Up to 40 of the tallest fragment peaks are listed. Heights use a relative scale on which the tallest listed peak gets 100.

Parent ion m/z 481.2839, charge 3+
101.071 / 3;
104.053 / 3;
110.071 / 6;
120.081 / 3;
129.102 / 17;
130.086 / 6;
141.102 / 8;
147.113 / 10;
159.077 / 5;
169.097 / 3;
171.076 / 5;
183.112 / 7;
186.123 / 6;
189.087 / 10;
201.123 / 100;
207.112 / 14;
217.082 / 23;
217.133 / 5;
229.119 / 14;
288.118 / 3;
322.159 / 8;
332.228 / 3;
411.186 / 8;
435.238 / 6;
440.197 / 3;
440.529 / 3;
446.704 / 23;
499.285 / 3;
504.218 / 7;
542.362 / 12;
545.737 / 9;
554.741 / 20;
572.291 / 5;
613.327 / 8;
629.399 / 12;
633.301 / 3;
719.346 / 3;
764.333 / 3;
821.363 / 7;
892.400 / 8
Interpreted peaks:
mz,ion
101.071,immonium Q
129.102,y1-H2O
130.086,y1-NH3
141.102,b3-H2O++
147.113,y1
183.112,b2-NH3
332.228,y2
499.285,b5
542.362,y4
629.399,y5
Potential peptides:
  KAVEAQSVSPLK[+57.0215]K (prob. 40%)

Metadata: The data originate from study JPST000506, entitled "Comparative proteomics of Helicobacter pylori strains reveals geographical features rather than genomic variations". Bacterial cell lysates digested with trypsin, with phosphopeptide analysis; LC-MS/MS on Q Exactive and TripleTOF 5600 instruments. Sample details: organism: Helicobacter pylori. Cleavage enzyme: trypsin.